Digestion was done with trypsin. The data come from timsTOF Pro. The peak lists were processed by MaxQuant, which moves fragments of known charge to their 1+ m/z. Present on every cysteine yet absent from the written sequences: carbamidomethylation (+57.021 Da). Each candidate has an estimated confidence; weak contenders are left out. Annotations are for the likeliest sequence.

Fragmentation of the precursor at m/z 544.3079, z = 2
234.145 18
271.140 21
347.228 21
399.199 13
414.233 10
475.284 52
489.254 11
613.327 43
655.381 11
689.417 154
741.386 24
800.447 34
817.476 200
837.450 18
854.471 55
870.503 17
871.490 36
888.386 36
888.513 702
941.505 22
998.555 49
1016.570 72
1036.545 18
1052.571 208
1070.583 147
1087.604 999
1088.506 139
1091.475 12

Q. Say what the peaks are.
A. [(234.145, "y2+"), (347.228, "y3+"), (475.284, "y4+"), (689.417, "y5+"), (817.476, "y6+"), (888.513, "y7+"), (1016.570, "y8+"), (271.140, "b3+"), (399.199, "b4+"), (613.327, "b5+"), (741.386, "b6+"), (854.471, "b7+"), (941.505, "b8+"), (800.447, "y6-NH3+"), (870.503, "y7-H2O+"), (871.490, "y7-NH3+"), (998.555, "y8-H2O+"), (837.450, "b7-NH3+"), (1087.604, "prec+"), (414.233, "int(AQK[hydroxyisobutyryl])")]

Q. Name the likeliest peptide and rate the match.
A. AQAQK[hydroxyisobutyryl]QLSK
Assignment confidence: fairly high

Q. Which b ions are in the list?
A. b3, b4, b5, b6, b7 and b8.